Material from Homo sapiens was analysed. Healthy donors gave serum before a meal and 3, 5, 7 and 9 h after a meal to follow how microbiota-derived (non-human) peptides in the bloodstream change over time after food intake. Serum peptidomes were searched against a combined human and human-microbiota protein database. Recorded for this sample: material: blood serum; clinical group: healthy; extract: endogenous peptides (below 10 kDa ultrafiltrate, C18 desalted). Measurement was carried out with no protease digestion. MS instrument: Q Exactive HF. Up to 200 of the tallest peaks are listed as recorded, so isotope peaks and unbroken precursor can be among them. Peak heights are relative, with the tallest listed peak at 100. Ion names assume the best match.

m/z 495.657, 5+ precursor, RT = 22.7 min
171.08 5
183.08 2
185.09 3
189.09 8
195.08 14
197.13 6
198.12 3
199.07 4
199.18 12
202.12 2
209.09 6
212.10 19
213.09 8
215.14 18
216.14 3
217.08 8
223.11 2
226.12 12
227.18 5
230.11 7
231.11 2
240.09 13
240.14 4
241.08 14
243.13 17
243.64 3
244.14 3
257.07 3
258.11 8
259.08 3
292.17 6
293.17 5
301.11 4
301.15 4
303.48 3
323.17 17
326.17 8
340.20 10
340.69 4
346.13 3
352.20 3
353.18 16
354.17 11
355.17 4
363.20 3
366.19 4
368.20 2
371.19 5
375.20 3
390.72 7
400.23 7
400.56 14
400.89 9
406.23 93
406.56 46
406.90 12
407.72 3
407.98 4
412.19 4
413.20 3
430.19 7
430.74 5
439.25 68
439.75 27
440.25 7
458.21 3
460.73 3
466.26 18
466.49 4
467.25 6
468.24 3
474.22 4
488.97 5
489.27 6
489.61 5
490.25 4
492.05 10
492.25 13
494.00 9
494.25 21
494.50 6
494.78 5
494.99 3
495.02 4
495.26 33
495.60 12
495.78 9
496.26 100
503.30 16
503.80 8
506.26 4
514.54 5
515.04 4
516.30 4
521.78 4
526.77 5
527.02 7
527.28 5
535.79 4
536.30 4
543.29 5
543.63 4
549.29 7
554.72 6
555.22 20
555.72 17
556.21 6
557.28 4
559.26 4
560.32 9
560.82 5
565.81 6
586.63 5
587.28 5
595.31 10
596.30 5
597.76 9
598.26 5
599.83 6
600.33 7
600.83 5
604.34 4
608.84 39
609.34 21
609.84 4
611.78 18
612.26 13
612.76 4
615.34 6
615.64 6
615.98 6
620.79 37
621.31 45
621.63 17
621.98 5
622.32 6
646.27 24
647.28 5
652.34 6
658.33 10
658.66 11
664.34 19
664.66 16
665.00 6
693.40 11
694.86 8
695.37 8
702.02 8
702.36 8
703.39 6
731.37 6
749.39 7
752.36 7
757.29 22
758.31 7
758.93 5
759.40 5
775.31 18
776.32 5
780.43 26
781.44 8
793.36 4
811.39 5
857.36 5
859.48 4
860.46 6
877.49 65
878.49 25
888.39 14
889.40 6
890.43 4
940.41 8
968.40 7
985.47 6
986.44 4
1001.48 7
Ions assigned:
y6 693.40
y7 780.43
y7++ 390.72
y8 877.49
y8++ 439.25
y9++ 503.30
y10++ 560.32
y11++ 608.84
y11+++ 406.23
y13++ 694.86
y14++ 758.93
y15+++ 549.29
y17+++ 621.31
y18+++ 664.34
y19+++ 702.02
b2 258.11
b3 371.19
y8-H2O 859.48
y8-NH3 860.46
y8-NH3++ 430.74
y11-H2O++ 599.83
y11-NH3++ 600.33
b2-NH3 241.08
b3-H2O 353.18
b3-NH3 354.17
b4-NH3 467.25
b5-H2O 595.31
b5-NH3 596.30
b7-H2O 811.39
b8-H2O 940.41
b11-H2O++ 620.79
a2 230.11
precursor-H2O^5 492.05
precursor-NH3^5 492.25
internal PS 185.09
internal ES-CO 189.09
internal ES-H2O 199.07
internal IL-CO 199.18
internal PN 212.10
internal DP 213.09
internal EI-CO 215.14
internal ES 217.08
internal IL 227.18
internal EI 243.13
internal RS 244.14
internal KGD 301.15
internal PNK 340.20
internal SEEK 474.22
internal EI-CO M+1 216.14
b3-NH3 M+1 355.17
y11+++ M+1 406.56
y11+++ M+2 406.90
y8++ M+1 439.75
y8++ M+2 440.25
y9++ M+1 503.80
y10++ M+1 560.82
y19+++ M+1 702.36
y7 M+1 781.44
y8 M+1 878.49
Proposed sequence: QEILESEEKGDPNKPSGFRSVK, 99%
Elemental formula: C106H172N30O38
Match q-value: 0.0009
Organism: Homo sapiens